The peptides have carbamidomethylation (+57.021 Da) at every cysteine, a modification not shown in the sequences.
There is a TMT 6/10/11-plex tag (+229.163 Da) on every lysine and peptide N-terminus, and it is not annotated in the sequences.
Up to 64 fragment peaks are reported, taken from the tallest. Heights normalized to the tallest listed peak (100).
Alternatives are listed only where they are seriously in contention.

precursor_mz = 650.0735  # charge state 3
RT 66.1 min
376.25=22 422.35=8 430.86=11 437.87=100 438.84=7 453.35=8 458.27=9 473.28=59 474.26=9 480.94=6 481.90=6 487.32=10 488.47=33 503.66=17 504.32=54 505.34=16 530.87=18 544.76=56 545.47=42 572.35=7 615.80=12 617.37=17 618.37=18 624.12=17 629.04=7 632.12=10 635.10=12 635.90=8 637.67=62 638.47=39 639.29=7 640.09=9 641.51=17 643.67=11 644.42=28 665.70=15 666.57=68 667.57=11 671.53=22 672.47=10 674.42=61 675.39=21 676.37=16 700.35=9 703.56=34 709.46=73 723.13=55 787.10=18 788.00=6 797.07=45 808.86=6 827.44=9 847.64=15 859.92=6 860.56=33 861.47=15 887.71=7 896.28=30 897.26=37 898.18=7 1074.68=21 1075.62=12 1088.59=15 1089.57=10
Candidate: unknown
Neutral mass: 1947.199 Da

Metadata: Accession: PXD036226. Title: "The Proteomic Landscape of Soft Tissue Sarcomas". Sample organism: Homo sapiens. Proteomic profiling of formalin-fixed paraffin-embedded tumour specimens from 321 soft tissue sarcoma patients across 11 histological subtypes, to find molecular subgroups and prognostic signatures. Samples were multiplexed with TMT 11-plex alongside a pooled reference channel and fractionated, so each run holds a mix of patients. Recorded for this sample: material: formalin-fixed paraffin-embedded tumour tissue; clinical group: soft tissue sarcoma; mixed: 10 sarcoma patient samples plus pooled reference; fraction: high-pH fraction 04. Proteins were digested with trypsin. Instrument: Orbitrap Fusion Lumos; fragmentation: CID. Fragment tolerance: 0.5 m/z.